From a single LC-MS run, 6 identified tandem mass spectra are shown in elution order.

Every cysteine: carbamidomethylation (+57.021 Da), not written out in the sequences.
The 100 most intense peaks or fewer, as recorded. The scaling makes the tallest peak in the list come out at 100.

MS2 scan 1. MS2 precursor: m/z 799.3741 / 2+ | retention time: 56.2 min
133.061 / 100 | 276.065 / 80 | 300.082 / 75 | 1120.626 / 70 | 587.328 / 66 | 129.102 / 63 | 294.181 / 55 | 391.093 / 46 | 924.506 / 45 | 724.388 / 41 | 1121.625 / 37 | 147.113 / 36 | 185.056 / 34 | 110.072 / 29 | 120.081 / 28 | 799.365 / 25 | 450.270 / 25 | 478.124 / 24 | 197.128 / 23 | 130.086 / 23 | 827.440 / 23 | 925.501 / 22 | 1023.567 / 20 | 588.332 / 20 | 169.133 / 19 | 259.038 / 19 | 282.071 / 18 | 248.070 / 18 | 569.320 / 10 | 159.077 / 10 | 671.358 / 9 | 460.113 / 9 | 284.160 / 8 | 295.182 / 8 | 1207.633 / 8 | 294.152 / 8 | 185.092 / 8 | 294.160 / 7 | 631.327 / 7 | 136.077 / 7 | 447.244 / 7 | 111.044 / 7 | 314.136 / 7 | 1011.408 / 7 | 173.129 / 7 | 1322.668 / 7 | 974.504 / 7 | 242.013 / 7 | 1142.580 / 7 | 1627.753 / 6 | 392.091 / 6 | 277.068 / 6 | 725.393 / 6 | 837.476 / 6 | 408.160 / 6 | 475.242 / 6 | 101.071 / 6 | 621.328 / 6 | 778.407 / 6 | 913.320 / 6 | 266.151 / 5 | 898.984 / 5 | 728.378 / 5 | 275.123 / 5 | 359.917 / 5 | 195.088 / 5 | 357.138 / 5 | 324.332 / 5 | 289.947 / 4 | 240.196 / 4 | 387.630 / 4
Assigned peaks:
y1 +K	147.113
y2 +F	294.181
y4 +GV	450.270
y5 +H	587.328
y6 +H	724.388
y7 +L	837.476
y8 +S	924.506
y9 +V	1023.567
y10 +P	1120.626
y12 +DS	1322.668
b2 +DC	276.065
b3 +D	391.093
b4 +S	478.124
b9	1011.408
y1-H2O	129.102
y1-NH3	130.086
b4-H2O	460.113
a2	248.070
PV-CO internal	169.133
SP internal	185.092
HG internal	195.088
PV internal	197.128
SPV-H2O internal	266.151
HH internal	275.123
SPV internal	284.160
SLHH internal	475.242
PVSLHH internal	671.358
immonium H	110.072
immonium F	120.081
b2 isotope	277.068
y2 isotope	295.182
y5 isotope	588.332
y6 isotope	725.393
y10 isotope	1121.625
Candidates:
1. DCDSPVSLHHGVFK: confident

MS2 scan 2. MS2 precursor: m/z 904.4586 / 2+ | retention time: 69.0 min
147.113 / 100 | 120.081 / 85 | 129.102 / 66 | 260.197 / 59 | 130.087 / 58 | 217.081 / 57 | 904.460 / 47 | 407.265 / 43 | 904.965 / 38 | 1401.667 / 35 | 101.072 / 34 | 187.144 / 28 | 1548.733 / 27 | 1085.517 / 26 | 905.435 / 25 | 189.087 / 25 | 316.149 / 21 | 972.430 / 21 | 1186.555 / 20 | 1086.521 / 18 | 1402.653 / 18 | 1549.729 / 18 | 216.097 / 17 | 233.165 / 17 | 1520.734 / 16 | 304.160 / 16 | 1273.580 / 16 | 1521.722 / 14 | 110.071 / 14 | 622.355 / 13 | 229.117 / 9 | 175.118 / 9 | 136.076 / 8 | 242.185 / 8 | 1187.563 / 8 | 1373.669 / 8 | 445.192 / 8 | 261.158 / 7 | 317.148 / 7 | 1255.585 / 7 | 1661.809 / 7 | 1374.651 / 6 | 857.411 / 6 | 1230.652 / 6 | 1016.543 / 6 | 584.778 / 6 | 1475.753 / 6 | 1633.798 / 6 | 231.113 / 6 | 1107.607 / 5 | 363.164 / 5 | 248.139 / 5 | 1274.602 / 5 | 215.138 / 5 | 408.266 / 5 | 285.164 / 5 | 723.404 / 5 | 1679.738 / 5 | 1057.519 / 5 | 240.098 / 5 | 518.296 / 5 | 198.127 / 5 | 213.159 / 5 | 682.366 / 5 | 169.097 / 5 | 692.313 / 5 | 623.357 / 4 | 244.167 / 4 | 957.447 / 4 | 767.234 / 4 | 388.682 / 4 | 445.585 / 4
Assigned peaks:
y1 +K	147.113
y2 +L	260.197
y3 +F	407.265
y5 +SQ	622.355
y6 +T	723.404
y9 +RDL	1107.607
y11++ +QQ	682.366
b2 +SE	217.081
b3 +V	316.149
b4 +E	445.192
b7 +QQR	857.411
b8 +D	972.430
b9 +L	1085.517
b10 +T	1186.555
b11 +S	1273.580
b12 +Q	1401.667
b13 +F	1548.733
b14 +L	1661.809
y1-H2O	129.102
y1-NH3	130.087
y2-H2O	242.185
y4-NH3	518.296
y12-NH3	1475.753
b10-H2O++	584.778
b11-H2O	1255.585
a2	189.087
a9	1057.519
a12	1373.669
a13	1520.734
prec++	904.460
LT-CO internal	187.144
LT internal	215.138
SQ internal	216.097
EV internal	229.117
FL-CO internal	233.165
FL internal	261.158
TSQ internal	317.148
SQF internal	363.164
immonium Q	101.072
immonium F	120.081
y3 isotope	408.266
y5 isotope	623.357
prec++ isotope	904.965
b9 isotope	1086.521
b10 isotope	1187.563
b13 isotope	1549.729
Candidates:
1. SEVEQQRDLTSQFLK: confident

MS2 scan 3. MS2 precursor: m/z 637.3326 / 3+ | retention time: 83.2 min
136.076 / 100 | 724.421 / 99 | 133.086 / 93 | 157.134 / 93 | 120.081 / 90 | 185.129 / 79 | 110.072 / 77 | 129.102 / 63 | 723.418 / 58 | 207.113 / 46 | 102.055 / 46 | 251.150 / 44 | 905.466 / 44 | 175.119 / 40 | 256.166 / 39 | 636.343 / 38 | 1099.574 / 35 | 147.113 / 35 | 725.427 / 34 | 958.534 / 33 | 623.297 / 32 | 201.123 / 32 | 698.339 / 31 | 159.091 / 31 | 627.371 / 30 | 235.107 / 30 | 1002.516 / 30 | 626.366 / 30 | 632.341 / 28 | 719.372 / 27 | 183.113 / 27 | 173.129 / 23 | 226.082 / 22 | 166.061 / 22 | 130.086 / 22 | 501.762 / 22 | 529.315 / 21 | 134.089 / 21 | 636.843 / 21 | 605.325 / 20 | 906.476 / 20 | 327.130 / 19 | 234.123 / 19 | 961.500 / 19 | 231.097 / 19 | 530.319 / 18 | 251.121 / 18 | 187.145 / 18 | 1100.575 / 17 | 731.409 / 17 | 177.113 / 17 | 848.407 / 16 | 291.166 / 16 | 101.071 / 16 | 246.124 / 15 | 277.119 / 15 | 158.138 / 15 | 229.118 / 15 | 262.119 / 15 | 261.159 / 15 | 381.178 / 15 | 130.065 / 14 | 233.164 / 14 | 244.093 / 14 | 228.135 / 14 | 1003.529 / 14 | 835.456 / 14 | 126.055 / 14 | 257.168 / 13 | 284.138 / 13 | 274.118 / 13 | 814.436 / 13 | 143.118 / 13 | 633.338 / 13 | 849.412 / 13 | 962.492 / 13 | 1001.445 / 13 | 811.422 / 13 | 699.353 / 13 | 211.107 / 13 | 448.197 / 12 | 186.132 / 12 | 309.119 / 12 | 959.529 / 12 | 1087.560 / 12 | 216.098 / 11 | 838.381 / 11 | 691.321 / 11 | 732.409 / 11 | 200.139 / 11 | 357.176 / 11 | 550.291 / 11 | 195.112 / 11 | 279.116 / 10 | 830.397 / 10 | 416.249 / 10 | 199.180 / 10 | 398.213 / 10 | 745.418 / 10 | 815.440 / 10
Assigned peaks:
y1 +R	175.119
y5	623.297
y8 +PGK	905.466
y9 +P	1002.516
y9++	501.762
y10 +P	1099.574
y10++	550.291
b2 +IH	251.150
b3 +F	398.213
b5 +NW	698.339
b6 +L	811.422
FNW internal	448.197
immonium H	110.072
immonium F	120.081
immonium Y	136.076
immonium W	159.091
y8 isotope	906.476
y10 isotope	1100.575
Candidates:
1. IHFNWLPPPGKPMGYR: confident

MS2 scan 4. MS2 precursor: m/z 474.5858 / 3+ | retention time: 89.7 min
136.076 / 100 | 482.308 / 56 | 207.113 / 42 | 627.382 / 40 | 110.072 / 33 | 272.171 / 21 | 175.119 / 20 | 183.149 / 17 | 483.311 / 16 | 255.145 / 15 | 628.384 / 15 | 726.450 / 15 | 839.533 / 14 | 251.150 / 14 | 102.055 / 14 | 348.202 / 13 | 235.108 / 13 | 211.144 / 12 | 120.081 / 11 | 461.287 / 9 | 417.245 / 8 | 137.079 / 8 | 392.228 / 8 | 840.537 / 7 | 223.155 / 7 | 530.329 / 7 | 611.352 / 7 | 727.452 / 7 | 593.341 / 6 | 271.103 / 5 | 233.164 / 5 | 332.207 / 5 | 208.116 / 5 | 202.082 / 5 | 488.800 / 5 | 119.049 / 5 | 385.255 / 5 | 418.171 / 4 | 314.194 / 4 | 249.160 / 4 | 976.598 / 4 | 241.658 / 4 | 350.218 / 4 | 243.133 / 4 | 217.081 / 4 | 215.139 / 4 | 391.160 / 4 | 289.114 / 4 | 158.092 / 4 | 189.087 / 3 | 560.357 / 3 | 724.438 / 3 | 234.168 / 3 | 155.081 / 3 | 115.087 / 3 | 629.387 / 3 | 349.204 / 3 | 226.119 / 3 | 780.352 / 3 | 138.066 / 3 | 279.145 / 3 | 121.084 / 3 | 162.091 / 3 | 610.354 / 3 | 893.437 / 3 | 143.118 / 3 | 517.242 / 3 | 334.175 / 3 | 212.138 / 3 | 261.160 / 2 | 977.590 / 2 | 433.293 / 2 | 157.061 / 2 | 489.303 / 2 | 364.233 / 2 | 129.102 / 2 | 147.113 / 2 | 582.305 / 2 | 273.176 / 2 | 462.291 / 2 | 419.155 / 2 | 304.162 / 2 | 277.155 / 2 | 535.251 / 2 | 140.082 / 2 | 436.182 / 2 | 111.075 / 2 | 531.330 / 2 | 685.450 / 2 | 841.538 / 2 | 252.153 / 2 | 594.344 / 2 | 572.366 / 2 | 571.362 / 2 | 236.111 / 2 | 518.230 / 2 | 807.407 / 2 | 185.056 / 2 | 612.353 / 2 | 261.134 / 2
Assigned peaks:
y1 +R	175.119
y2 +P	272.171
y3 +L	385.255
y4 +P	482.308
y4++	241.658
y5 +E	611.352
y6 +L	724.438
b2 +SN	202.082
b3 +S	289.114
b4 +F	436.182
b5 +V	535.251
y1-NH3	158.092
y2-NH3	255.145
y5-H2O	593.341
b2-NH3	185.056
b3-H2O	271.103
b4-H2O	418.171
b4-NH3	419.155
b5-H2O	517.242
b5-NH3	518.230
PL-CO internal	183.149
SF-CO internal	207.113
PL internal	211.144
LE-CO internal	215.139
SF internal	235.108
LE internal	243.133
YL-CO internal	249.160
YL internal	277.155
SFV internal	334.175
immonium E	102.055
immonium F	120.081
immonium Y	136.076
immonium F isotope	121.084
immonium Y isotope	137.079
SF-CO internal isotope	208.116
SF internal isotope	236.111
y2 isotope	273.176
y4 isotope	483.311
y5-H2O isotope	594.344
y5 isotope	612.353
Candidates:
1. SNSFVYLEPLPR: confident

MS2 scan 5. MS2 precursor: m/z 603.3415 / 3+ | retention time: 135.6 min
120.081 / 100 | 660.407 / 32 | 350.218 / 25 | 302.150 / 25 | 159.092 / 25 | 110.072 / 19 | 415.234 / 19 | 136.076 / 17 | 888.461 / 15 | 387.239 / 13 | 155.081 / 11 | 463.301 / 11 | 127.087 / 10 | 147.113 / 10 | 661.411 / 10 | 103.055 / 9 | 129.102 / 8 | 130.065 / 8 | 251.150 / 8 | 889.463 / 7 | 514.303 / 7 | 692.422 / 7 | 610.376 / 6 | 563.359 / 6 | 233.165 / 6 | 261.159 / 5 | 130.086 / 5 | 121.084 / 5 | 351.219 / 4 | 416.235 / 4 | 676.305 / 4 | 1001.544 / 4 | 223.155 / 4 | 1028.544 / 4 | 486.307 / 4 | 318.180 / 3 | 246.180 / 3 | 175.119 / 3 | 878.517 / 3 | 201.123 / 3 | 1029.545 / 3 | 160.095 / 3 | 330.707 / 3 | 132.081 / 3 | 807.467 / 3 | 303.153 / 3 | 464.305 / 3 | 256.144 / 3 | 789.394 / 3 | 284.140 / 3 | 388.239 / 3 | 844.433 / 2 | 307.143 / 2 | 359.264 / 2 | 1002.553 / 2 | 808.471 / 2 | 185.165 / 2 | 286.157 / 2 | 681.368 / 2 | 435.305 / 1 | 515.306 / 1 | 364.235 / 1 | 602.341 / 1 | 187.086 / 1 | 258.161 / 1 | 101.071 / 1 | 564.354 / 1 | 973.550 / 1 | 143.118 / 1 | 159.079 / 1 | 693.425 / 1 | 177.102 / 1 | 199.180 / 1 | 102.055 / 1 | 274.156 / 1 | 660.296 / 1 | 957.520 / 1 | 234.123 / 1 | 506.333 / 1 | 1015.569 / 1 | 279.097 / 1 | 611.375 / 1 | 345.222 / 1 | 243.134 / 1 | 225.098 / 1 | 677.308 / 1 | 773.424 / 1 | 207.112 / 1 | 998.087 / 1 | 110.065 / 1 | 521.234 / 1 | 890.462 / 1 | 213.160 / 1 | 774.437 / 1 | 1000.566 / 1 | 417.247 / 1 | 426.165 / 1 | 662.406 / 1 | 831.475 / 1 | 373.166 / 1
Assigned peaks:
y1 +K	147.113
y2 +V	246.180
y3 +L	359.264
y4 +F	506.333
y5 +G	563.359
y6 +P	660.407
y6++	330.707
b2 +VL	213.160
b3 +H	350.218
b4 +I	463.301
b5 +F	610.376
b7 +YD	888.461
b8 +L	1001.544
y1-H2O	129.102
y1-NH3	130.086
a2	185.165
a4	435.305
a8	973.550
PG-CO internal	127.087
PG internal	155.081
LH-CO internal	223.155
IF-CO internal	233.165
LH internal	251.150
IF internal	261.159
YD internal	279.097
FPG internal	302.150
GFL internal	318.180
LHI internal	364.235
LFPG internal	415.234
GFLV internal	417.247
FYD internal	426.165
PGFLV internal	514.303
immonium H	110.072
immonium F	120.081
immonium Y	136.076
immonium F isotope	121.084
FPG internal isotope	303.153
b3 isotope	351.219
LFPG internal isotope	416.235
b4 isotope	464.305
PGFLV internal isotope	515.306
b5 isotope	611.375
y6 isotope	661.411
b7 isotope	889.463
b7 2nd isotope	890.462
b8 isotope	1002.553
Candidates:
1. VLHIFYDLFPGFLVK: confident

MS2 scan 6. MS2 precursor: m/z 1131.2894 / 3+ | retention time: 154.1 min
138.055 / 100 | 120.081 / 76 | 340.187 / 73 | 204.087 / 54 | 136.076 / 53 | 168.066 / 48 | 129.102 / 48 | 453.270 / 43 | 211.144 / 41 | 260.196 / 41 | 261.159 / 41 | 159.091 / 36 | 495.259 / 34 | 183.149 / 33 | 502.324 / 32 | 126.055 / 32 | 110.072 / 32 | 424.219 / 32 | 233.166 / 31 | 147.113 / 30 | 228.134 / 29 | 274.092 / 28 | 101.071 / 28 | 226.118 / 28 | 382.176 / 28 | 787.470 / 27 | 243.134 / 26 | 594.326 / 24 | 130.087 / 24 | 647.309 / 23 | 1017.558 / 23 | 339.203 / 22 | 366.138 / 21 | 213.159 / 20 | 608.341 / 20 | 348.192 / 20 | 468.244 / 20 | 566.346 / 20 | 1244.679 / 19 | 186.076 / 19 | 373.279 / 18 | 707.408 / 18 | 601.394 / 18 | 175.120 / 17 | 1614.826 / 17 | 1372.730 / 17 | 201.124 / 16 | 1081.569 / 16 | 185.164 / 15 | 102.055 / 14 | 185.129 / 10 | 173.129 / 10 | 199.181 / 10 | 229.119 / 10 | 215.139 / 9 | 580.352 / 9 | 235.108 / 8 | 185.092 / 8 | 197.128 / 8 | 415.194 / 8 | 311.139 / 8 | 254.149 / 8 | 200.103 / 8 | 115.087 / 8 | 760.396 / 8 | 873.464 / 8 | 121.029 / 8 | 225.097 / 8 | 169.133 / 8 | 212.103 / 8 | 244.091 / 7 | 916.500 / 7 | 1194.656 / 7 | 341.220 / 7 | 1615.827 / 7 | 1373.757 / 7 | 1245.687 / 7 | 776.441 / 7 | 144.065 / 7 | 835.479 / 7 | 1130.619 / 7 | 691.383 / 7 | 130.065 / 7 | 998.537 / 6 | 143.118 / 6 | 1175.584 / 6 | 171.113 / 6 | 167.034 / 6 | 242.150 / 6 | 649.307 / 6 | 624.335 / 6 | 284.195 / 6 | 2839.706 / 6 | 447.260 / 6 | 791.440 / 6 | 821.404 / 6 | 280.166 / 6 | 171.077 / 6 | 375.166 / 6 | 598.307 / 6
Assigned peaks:
y1 +K	147.113
y2 +L	260.196
y3 +I	373.279
y4 +E	502.324
y5 +V	601.394
y6 +W	787.470
y7 +E	916.500
y8 +T	1017.558
y10 +NL	1244.679
y11 +Q	1372.730
y13 +NQ	1614.826
b2 +IF	261.159
b3 +Y	424.219
b4 +A	495.259
b5 +L	608.341
b6 +V	707.408
b7 +Q	835.479
b8 +Y	998.537
y1-H2O	129.102
y1-NH3	130.087
b9-H2O	1081.569
b10-H2O	1194.656
a2	233.166
ALV internal	284.195
PLE internal	340.187
YAL internal	348.192
FYA internal	382.176
EWV internal	415.194
YALV internal	447.260
LPLE internal	453.270
immonium Q	101.071
immonium E	102.055
immonium F	120.081
immonium Y	136.076
immonium W	159.091
y10 isotope	1245.687
y13 isotope	1615.827
Candidates:
1. IFYALVQYTLPLELINQQNLTEWVEILK: confident

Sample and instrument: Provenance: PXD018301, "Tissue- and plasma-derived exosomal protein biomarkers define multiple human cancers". Species in the dataset: Homo sapiens and Mus musculus. Digestion: trypsin. Spectra were acquired by HCD fragmentation.